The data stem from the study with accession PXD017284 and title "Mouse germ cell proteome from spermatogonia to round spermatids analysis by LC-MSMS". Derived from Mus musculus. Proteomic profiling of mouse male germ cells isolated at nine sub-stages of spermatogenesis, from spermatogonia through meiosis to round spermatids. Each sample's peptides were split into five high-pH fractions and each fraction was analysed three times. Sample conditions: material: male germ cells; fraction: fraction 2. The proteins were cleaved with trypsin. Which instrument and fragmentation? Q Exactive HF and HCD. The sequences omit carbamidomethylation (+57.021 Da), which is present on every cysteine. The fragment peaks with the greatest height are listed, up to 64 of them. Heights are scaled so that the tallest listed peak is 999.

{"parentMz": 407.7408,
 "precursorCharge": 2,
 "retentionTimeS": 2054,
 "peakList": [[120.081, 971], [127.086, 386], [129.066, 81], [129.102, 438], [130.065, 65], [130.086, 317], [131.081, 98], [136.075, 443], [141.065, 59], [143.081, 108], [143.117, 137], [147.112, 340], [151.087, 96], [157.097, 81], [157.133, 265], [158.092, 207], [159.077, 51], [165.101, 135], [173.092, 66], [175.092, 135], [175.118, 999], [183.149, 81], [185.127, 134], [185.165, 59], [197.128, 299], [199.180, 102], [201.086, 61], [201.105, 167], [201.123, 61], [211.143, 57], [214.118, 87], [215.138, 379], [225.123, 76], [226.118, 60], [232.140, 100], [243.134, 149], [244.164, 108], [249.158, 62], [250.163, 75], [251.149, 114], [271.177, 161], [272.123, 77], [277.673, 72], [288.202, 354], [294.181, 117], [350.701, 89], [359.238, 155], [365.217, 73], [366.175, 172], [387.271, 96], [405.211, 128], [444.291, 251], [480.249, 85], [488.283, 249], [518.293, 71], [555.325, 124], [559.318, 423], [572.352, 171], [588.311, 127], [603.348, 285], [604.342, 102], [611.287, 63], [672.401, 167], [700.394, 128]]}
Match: AALAEALR (confidence 0.95)
Modified residues: none
Formula: C35H63N11O11
Calculated monoisotopic mass: 813.4709 Da
Mass error: -4.7 ppm
Explained intensity: 25%
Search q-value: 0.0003
Protein match: Echinoderm microtubule-associated protein-like 3 (Eml3, Q8VC03)
Observed mass: 813.467 Da
Matched peaks:
143.081 b2
158.092 y1-NH3
175.118 y1
271.177 y2-NH3
272.123 int(AEA)
288.202 y2
359.238 y3
488.283 y4
559.318 y5
672.401 y6